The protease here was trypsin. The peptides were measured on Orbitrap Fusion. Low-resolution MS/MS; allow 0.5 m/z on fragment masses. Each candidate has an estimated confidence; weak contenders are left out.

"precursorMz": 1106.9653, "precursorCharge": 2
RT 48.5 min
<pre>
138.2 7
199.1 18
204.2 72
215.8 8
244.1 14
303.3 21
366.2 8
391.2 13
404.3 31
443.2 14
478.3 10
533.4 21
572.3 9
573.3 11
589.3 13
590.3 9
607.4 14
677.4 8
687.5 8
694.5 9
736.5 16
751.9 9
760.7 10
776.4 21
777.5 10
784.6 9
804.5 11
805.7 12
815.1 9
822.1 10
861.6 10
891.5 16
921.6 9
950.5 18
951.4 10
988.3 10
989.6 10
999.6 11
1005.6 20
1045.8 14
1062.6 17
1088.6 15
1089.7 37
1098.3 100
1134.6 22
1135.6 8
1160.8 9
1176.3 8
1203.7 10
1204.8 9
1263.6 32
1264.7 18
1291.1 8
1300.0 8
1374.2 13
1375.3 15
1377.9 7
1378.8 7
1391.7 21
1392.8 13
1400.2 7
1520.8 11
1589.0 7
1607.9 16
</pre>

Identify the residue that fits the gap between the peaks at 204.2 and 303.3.
Observed difference: 99.1. Matching residue: valine (V). Residue mass: 99.1.

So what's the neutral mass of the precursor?
Neutral mass = 2 × (m/z − 1.00728) = 2211.916 Da.

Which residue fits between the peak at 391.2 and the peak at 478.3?
Spacing 87.1 -> serine (S), residue mass 87.0.

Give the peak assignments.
{"204.2": "y2+", "244.1": "b2+", "303.3": "y3+", "391.2": "b3+", "404.3": "y4+", "478.3": "b4+", "533.4": "y5+", "589.3": "b5-H2O+", "607.4": "b5+", "677.4": "b6-NH3+", "687.5": "y12-H2O++", "694.5": "b6+", "760.7": "y13++", "776.4": "y7+", "777.5": "y7+ isotope", "891.5": "y8+", "950.5": "b8+", "951.4": "b8+ isotope", "1005.6": "y9+", "1098.3": "p-H2O++", "1134.6": "y10+", "1135.6": "y10+ isotope", "1263.6": "y11+", "1264.7": "y11+ isotope", "1391.7": "y12+", "1392.8": "y12+ isotope"}

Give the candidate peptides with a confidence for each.
QDFSESQQEENDGWETVGK (confidence 0.99)

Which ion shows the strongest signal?
The m/z 1098.3 peak is p-H2O++, meaning the whole peptide after loss of water.